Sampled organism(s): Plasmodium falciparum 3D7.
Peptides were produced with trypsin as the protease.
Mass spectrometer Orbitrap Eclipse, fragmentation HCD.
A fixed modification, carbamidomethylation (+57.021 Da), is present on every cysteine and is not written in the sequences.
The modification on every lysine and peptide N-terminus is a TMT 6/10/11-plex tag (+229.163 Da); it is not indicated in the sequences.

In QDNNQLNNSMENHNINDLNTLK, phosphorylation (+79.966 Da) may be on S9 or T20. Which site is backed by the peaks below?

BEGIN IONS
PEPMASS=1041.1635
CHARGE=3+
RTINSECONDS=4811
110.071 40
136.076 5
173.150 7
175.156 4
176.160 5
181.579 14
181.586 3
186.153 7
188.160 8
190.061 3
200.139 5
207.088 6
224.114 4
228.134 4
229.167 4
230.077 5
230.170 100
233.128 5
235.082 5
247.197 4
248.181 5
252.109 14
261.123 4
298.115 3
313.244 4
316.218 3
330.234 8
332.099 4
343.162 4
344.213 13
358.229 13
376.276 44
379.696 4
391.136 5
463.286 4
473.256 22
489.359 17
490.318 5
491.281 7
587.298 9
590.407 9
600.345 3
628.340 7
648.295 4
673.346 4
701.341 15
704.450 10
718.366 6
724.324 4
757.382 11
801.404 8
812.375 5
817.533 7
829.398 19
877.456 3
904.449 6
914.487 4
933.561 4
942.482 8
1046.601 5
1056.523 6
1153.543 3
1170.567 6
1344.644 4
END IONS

The modification is on S9: QDNNQLNNS(ph)MENHNINDLNTLK. Modification at S9 explains y3 at 590.407, y4 at 704.450 and y5 at 817.533; modification at T20 does not.

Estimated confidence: firm
Peaks accounted for:
imm(H) 110.07
internal-LN-CO 200.14
internal-NH-CO 224.11
internal-LN 228.13
internal-DN 230.08
cleaved tag 230.17
internal-NH 252.11
a1 330.23
internal-IND 343.16
y4-NH3 2+ 344.21
b1 358.23
y1 376.28
b2 473.26
y2 489.36
b3 587.30
y3 590.41
a4 673.35
b4 701.34
y4 704.45
a5 801.40
b5-NH3 812.38
y5 817.53
b5 829.40
a6 914.49
b6 942.48
y7 1046.60
b7 1056.52
b8-NH3 1153.54
b8 1170.57